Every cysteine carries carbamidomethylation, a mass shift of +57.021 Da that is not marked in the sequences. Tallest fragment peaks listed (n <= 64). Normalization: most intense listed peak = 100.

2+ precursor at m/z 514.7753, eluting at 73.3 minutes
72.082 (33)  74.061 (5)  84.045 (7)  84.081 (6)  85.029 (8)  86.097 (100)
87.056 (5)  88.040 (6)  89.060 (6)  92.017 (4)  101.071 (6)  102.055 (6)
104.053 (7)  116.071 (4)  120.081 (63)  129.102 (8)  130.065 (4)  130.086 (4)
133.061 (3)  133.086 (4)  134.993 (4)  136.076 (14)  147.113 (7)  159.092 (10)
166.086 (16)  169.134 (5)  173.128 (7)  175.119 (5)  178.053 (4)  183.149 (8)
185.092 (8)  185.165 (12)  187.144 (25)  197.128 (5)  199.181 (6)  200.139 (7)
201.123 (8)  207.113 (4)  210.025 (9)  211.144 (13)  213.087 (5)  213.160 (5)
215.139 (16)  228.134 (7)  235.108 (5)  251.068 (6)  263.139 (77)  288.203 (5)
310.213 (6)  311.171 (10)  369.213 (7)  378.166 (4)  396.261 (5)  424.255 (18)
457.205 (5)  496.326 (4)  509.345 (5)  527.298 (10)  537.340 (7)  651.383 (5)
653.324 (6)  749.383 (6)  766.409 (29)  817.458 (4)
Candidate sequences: {"LPVNINDPF": "99%"}
Mods: none; Elemental formula: C48H73N11O14; Matched intensity: 65%; Bond coverage: 7 of 8; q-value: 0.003; Species: Porites lobata; Measured neutral mass: 1027.536 Da; Peptide ends: one end was not made by the enzyme
Ion assignments:
V immonium: 72.082
L/I immonium: 86.097
N immonium: 87.056
D immonium: 88.040
F immonium: 120.081
y1: 166.086
internal-PV-CO: 169.134
a2: 183.149
internal-DP-CO: 185.092
internal-PV: 197.128
internal-NI-CO: 200.139
b2: 211.144
internal-DP: 213.087
internal-NI: 228.134
y2: 263.139
b3: 310.213
internal-PVN: 311.171
y3: 378.166
a4: 396.261
b4: 424.255
internal-NIND: 457.205
a5: 509.345
b5: 537.340
b6: 651.383
internal-PVNIND: 653.324
b7-NH3: 749.383
b7: 766.409

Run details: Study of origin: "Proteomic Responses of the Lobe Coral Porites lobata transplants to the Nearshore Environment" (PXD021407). Species of origin: Porites lobata. Sample conditions: material: coral fragment; extract: host S9 post-mitochondrial protein fraction, tryptic digest. enzyme=trypsin. For these measurements the instrument was Q Exactive and fragmentation was done by HCD.